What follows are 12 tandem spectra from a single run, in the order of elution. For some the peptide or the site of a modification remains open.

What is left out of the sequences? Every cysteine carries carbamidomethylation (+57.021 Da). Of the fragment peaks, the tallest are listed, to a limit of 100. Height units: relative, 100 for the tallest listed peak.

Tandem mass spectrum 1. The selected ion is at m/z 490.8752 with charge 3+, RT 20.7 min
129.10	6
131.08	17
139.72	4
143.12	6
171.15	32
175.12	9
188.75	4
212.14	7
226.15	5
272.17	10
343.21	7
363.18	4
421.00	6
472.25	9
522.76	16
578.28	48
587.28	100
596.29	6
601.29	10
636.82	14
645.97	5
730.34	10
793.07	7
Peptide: KT(ph)SQSEEEEAPR
Assignment confidence: 0.35
Alternatives: KTSQS(ph)EEEEAPR 0.30; KTS(ph)QSEEEEAPR 0.30
The doubt is over which residue is modified.
Matched peaks (first sequence): y1 (175.12); b2-H3PO4 (212.14); y2 (272.17); y3 (343.21); y4 (472.25); y5 (601.29); y6 (730.34)

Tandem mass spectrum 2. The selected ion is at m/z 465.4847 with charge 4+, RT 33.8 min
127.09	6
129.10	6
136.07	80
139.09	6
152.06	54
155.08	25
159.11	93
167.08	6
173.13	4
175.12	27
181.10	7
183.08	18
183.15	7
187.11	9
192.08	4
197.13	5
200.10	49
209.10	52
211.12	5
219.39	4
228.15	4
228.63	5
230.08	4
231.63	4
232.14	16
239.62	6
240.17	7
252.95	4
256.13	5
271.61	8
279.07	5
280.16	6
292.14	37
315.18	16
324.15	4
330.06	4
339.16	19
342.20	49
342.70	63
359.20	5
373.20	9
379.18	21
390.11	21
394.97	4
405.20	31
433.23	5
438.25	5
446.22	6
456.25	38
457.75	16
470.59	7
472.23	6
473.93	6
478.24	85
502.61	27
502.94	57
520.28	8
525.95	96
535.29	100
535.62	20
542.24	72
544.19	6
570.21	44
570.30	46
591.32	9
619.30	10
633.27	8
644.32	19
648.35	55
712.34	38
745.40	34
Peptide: SVS(ph)PLRPETEARPPSR
Assignment confidence: 0.90
Alternatives: S(ph)VSPLRPETEARPPSR 0.10
The doubt is over which residue is modified.
Mods: phosphorylation on S3
Molecular formula: C75H128N25O28P
Stretches of unproven order: S1-V2, P4-L5, P7-E10, A11-R12, P14-S15
Matched peaks (first sequence): a2 (159.11); y1 (175.12); b2 (187.11); y4^2+ (228.63); b3-H3PO4 (256.13); y6^2+ (342.20); y3 (359.20); y4-H2O (438.25); y4 (456.25); y13^3+ (502.61); y10^2+ (570.30); y11^2+ (648.35)

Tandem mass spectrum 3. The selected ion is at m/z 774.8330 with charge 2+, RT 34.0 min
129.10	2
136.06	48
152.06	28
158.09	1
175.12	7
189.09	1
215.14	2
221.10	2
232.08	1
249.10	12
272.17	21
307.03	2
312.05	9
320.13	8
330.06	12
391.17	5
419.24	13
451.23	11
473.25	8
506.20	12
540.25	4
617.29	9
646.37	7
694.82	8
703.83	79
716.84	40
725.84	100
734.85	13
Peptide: (pyro)-QHAADT(ph)SEARPFR
Assignment confidence: 0.50
Alternatives: (pyro)-QHAADTS(ph)EARPFR 0.45
The doubt is over which residue is modified.
Matched peaks (first sequence): y1-NH3 (158.09); y1 (175.12); a2 (221.10); b2 (249.10); b3 (320.13); b4 (391.17); y3 (419.24); y8-H3PO4^2+ (473.25); b5 (506.20); y5 (646.37); precursor-H3PO4^2+ (725.84)

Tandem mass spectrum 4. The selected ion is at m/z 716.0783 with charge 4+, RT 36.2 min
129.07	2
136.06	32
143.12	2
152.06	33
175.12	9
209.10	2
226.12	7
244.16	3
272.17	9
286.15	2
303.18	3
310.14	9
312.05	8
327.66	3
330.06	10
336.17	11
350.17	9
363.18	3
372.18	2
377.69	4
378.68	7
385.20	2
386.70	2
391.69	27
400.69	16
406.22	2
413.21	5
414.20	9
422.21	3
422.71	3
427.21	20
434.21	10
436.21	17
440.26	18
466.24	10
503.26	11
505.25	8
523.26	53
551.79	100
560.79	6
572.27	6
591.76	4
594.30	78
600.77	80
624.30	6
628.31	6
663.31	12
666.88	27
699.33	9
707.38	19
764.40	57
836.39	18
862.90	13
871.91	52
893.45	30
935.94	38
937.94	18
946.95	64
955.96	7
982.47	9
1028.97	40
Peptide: AGPAHAGHTAPMRPS(ph)YSAQEGLAGYQR
Assignment confidence: 0.50
Alternatives: AGPAHAGHTAPMRPSYS(ph)AQEGLAGYQR 0.50
The doubt is over which residue is modified.
Matched peaks (first sequence): b2 (129.07); y1 (175.12); int AH (209.10); b3 (226.12); y2-NH3 (286.15); y2 (303.18); b8^2+ (350.17); int GPAH (363.18); int PMR (385.20); b9-H2O^2+ (391.69); b9^2+ (400.69); a5 (406.22); b10-H2O^2+ (427.21); b5 (434.21); b10^2+ (436.21); y3 (466.24); b6 (505.25); y4 (523.26); y5 (594.30); b13^2+ (628.31); y12-NH3^2+ (663.31); b8 (699.33); y6 (707.38); y7 (764.40); b17-H3PO4^2+ (836.39); b18-H3PO4^2+ (871.91); y8 (893.45); b19-H3PO4^2+ (935.94); y17-H3PO4^2+ (946.95); y18-H3PO4^2+ (982.47); b21-H3PO4^2+ (1028.97)

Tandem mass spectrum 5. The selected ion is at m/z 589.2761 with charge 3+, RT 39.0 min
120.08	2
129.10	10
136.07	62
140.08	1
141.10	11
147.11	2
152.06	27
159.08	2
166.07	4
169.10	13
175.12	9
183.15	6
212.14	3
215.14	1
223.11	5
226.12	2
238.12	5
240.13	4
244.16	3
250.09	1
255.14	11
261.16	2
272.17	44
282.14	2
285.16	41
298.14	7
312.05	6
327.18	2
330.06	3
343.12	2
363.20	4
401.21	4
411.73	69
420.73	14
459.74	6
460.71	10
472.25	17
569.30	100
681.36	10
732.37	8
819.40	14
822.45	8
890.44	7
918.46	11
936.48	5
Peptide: S(ph)SDAKPLPASYPAEPR
Assignment confidence: 0.55
Alternatives: SS(ph)DAKPLPASYPAEPR 0.40
The doubt is over which residue is modified.
Matched peaks (first sequence): int PA-CO (141.10); int AS (159.08); int PA (169.10); y1 (175.12); y2-NH3 (255.14); y2 (272.17); y5^2+ (285.16); int PAE (298.14); b4-H3PO4 (343.12); y3 (401.21); y4 (472.25); y5 (569.30); b7-H3PO4 (681.36); y6 (732.37); y7 (819.40); y8 (890.44); b10-H3PO4 (936.48)

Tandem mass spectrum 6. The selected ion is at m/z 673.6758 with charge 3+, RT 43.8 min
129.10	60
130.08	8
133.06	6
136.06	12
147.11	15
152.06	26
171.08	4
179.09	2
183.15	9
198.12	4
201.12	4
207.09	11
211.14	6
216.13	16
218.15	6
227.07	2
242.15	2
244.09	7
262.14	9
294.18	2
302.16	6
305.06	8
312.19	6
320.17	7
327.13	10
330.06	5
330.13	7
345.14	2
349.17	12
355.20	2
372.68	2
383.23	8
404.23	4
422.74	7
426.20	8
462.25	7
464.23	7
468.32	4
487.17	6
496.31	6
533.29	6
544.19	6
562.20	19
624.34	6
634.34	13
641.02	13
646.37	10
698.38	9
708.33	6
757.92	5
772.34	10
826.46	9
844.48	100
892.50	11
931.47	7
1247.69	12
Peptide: HS(ph)ISGPISTSKPLTALSDK
Assignment confidence: 0.99
Mods: phosphorylation on S2
Molecular formula: C84H144N23O32P
Stretches of unproven order: H1-S2, I3-S4, S8-K11, P12-L13
Matched peaks: y1-H2O (129.10); y1-NH3 (130.08); y1 (147.11); int PI-CO (183.15); int SK-H2O (198.12); int IS (201.12); b2-H3PO4 (207.09); int PI (211.14); int SK (216.13); y2 (262.14); int PLT-H2O (294.18); b2 (305.06); int PLT (312.19); b3-H3PO4 (320.17); b6^2+ (330.13); y3 (349.17); int ISGP (355.20); int PLTA (383.23); y8^2+ (422.74); y4 (462.25); b5-H3PO4 (464.23); b4-H2O (487.17); int PLTAL (496.31); y5 (533.29); b5-H2O (544.19); b5 (562.20); y12^2+ (624.34); y6 (634.34); precursor-H3PO4^3+ (641.02); y15^2+ (757.92); b7 (772.34); y8-H2O (826.46); y8 (844.48); y18-H3PO4^2+ (892.50); y12 (1247.69)

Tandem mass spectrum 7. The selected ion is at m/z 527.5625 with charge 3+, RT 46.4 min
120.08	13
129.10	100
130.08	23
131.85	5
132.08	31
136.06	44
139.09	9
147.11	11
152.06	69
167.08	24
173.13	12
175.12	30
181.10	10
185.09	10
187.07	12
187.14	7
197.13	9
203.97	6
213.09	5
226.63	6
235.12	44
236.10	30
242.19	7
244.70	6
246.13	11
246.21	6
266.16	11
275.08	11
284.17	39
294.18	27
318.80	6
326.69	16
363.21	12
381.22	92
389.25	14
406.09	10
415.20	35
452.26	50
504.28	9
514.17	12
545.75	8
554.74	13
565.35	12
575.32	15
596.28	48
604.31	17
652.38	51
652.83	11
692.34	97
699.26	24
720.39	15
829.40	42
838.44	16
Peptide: S(ph)PS(ph)PTLGESLAPHK
Assignment confidence: 0.95
Mods: phosphorylation on S1 and phosphorylation on S3
Molecular formula: C62H103N17O27P2
Stretches of unproven order: S1-S3, P4-L6, G7-E8
Matched peaks: y1-H2O (129.10); y1-NH3 (130.08); y1 (147.11); b2-H3PO4 (167.08); y4^2+ (226.63); y2-H2O (266.16); y2 (284.17); y6^2+ (326.69); y3-H2O (363.21); y3 (381.22); y4 (452.26); y5 (565.35); y11^2+ (575.32); y6 (652.38); y8 (838.44)

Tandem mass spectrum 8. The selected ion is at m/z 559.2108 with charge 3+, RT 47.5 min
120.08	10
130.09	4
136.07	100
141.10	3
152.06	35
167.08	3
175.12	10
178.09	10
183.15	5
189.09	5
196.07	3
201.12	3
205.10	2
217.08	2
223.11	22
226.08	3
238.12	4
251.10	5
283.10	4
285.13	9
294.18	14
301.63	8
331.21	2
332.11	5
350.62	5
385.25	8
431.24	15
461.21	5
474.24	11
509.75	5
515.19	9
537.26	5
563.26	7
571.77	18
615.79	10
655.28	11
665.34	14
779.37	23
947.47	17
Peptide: YSS(ph)SGS(ph)PANSFHFK
Assignment confidence: 0.45
Alternatives: YSSS(ph)GS(ph)PANSFHFK 0.40; YS(ph)SSGS(ph)PANSFHFK 0.05
The doubt is over which residue is modified.
Matched peaks (first sequence): imm F (120.08); y1-NH3 (130.09); imm Y (136.07); a2 (223.11); b2 (251.10); int FH (285.13); y2 (294.18); y3 (431.24); y8^2+ (474.24); y10-H3PO4^2+ (537.26); y5 (665.34); y6 (779.37); y8 (947.47)

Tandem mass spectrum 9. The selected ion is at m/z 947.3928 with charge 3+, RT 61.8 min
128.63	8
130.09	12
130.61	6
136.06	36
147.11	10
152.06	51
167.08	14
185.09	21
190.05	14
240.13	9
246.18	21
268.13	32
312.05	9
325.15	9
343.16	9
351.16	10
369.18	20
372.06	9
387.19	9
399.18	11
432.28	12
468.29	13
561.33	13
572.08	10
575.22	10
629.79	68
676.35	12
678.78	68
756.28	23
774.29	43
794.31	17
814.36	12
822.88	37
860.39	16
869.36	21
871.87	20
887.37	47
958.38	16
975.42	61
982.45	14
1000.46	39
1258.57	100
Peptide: DSGSDTAS(ph)AIIPSTTPSVDS(ph)DDESVVK
Assignment confidence: 0.30
Alternatives: DSGS(ph)DTASAIIPSTTPSVDS(ph)DDESVVK 0.25; DS(ph)GSDTASAIIPSTTPSVDS(ph)DDESVVK 0.20; DSGSDT(ph)ASAIIPSTTPSVDS(ph)DDESVVK 0.15
The doubt is over which residue is modified.
Matched peaks (first sequence): y1-NH3 (130.09); y1 (147.11); int PS-H2O (167.08); int PS (185.09); y2 (246.18); y7-H2O^2+ (387.19); int PSVD (399.18); y4 (432.28); y5 (561.33); y12-H3PO4^2+ (629.79); y6 (676.35); y12^2+ (678.78); b9-H3PO4 (774.29); y16-H3PO4^2+ (822.88); y8-H3PO4 (860.39); y16^2+ (871.87); b10-H3PO4 (887.37); y8 (958.38); y9-H3PO4 (975.42); b11-H3PO4 (1000.46); y12-H3PO4 (1258.57)

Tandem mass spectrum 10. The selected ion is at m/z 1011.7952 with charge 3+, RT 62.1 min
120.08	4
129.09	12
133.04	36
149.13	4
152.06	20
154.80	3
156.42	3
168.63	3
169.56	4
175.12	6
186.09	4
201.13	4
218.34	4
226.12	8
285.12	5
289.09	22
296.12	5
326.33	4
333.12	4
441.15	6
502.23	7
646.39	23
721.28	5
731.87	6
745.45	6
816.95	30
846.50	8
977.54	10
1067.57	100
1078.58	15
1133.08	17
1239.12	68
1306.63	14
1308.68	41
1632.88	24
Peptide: GACST(ph)PDMPQFEPVKTETMTVSSLAIR
Assignment confidence: 0.70
Alternatives: GACS(ph)TPDMPQFEPVKTETMTVSSLAIR 0.15
The doubt is over which residue is modified.
Matched peaks (first sequence): imm F (120.08); imm C(cam) (133.04); y1 (175.12); int PQ (226.12); b3 (289.09); int PQFE (502.23); y6 (646.39); y7 (745.45); y15^2+ (816.95); y8 (846.50); y9 (977.54); y19^2+ (1067.57); y10 (1078.58); y20^2+ (1133.08); y22^2+ (1239.12); y12 (1308.68); y15 (1632.88)

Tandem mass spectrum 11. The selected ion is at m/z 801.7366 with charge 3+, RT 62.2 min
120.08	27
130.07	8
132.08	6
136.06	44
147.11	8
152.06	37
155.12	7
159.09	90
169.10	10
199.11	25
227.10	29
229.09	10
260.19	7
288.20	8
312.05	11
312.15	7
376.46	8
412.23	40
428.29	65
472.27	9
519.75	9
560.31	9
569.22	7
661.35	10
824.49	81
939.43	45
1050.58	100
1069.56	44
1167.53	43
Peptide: RSS(ph)VSTIQVEWPEPDLAPAIK
Assignment confidence: 0.45
Alternatives: RS(ph)SVSTIQVEWPEPDLAPAIK 0.35; RSSVS(ph)TIQVEWPEPDLAPAIK 0.05
The doubt is over which residue is modified.
Matched peaks (first sequence): y1 (147.11); imm W (159.09); int AP (169.10); int PE-CO (199.11); int PE (227.10); y2 (260.19); b4-H3PO4 (412.23); y4 (428.29); b9^2+ (519.75); y8 (824.49); b8 (939.43); y10 (1050.58); b10-H3PO4 (1069.56); b10 (1167.53)

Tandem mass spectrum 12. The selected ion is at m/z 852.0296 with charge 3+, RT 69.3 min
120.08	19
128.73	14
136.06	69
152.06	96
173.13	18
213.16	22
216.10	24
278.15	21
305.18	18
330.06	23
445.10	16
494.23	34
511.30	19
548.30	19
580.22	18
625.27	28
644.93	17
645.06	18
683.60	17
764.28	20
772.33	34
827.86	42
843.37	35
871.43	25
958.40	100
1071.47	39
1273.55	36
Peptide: ASSQVLSES(ph)PSQDSLDAFMSEMK
Assignment confidence: 0.65
Alternatives: ASS(ph)QVLSESPSQDSLDAFMSEMK 0.10; ASSQVLS(ph)ESPSQDSLDAFMSEMK 0.05; AS(ph)SQVLSESPSQDSLDAFMSEMK 0.05
The doubt is over which residue is modified.
Matched peaks (first sequence): imm F (120.08); int VL (213.16); int SQ (216.10); y2 (278.15); y4 (494.23); y5 (625.27); y6 (772.33); y15-H3PO4^2+ (827.86); y7 (843.37); y8 (958.40); y11 (1273.55)

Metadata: Organism: Homo sapiens. Sample conditions: material: cancer cell line. The protease here was trypsin. Spectrometer: Q Exactive Plus.